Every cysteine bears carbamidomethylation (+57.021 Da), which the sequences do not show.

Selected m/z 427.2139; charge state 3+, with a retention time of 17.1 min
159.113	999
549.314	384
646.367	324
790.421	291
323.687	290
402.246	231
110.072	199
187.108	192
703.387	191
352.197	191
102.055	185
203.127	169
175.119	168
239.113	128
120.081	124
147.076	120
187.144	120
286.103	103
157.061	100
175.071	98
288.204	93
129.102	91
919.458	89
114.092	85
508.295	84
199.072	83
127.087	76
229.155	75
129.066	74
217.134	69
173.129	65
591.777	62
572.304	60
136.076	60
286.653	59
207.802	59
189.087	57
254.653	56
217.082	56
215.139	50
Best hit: SVSSESGPFNLR
Probability correct: 99%
Mods: none
Cleavages seen: 9 of 11
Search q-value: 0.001
Stretches of unproven order: S1-V2
Marked peaks: Imm-E at 102.055 | Imm-F at 120.081 | int. SS-28 at 147.076 | int. SS-18 at 157.061 | a2 at 159.113 | int. SS at 175.071 | y1 at 175.119 | b2 at 187.108 | int. SE-28 at 189.087 | int. SE-18 at 199.072 | int. SE at 217.082 | y2 at 288.204 | y5^2+ at 323.687 | y6^2+ at 352.197 | y3 at 402.246 | y4 at 549.314 | y5 at 646.367 | y6 at 703.387 | y7 at 790.421 | y8 at 919.458

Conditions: Protein digestion was performed with trypsin. MS2 spectra: HCD, acquired on Q Exactive HF.